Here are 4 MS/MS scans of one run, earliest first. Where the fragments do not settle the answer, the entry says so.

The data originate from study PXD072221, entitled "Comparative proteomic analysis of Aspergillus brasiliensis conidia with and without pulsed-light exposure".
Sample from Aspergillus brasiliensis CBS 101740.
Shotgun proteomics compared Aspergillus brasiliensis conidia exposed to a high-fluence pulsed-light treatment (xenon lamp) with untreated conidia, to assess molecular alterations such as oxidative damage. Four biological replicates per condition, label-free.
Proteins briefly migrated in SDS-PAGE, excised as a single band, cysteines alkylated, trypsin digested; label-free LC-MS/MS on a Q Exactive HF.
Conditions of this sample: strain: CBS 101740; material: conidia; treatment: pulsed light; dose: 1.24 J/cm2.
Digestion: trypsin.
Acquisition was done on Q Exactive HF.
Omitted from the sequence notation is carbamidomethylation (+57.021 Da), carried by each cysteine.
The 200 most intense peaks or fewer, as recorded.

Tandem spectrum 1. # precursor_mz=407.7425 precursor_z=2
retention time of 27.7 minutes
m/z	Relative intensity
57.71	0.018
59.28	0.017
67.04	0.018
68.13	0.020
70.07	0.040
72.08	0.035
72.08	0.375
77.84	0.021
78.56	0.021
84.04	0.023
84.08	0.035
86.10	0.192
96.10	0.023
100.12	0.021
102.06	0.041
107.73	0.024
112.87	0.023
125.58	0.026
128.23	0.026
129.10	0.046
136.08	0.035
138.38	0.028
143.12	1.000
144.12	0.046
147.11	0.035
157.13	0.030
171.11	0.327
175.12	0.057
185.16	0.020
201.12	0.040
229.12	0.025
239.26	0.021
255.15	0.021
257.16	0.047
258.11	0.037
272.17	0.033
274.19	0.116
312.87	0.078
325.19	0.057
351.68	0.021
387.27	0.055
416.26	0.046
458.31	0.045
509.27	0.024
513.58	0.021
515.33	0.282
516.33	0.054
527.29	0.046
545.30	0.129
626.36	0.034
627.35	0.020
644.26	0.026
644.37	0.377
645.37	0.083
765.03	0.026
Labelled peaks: imm V = 72.08, imm E-H2O = 84.04, imm L/I = 86.10, imm E = 102.06, a2+ = 143.12, a2+ isotope = 144.12, b2+ = 171.11, int VE-CO = 201.12, int VE = 229.12, y2-NH3+ = 257.16, int EGA = 258.11, y2+ = 274.19, y3+ = 387.27, y4+ = 458.31, y5+ = 515.33, y5+ isotope = 516.33, y6-H2O+ = 626.36, y6+ = 644.37, y6+ isotope = 645.37
Putative peptide: AVEGAIRV
Chance of being right: 90%

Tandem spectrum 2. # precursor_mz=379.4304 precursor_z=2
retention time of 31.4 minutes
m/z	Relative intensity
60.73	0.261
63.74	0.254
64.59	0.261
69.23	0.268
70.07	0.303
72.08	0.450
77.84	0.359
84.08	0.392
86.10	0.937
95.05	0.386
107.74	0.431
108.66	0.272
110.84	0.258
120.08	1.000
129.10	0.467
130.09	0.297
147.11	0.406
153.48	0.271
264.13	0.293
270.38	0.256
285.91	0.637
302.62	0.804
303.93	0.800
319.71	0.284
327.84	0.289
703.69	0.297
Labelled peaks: no ion series assigned
Putative peptide: no reliable match

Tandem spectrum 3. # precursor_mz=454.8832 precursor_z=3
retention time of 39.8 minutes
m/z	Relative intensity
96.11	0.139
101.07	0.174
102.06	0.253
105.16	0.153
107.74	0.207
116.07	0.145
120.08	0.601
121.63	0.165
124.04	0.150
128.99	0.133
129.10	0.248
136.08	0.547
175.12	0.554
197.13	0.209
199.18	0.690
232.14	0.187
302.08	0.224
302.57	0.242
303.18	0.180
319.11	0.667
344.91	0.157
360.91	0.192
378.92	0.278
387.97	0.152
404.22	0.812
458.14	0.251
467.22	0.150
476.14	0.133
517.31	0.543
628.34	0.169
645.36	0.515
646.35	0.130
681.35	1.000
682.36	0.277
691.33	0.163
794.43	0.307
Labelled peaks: no ion series assigned
Putative peptide: unassigned

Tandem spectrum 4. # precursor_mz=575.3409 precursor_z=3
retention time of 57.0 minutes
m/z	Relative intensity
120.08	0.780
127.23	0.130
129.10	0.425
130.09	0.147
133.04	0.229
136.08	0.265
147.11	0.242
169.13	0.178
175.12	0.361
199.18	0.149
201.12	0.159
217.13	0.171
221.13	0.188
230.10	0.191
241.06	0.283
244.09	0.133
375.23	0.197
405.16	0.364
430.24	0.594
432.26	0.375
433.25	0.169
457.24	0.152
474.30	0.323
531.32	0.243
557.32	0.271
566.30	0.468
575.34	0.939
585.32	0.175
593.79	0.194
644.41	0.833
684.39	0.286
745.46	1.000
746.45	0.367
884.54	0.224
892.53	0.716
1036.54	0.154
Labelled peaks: no ion series assigned
Putative peptide: no confident match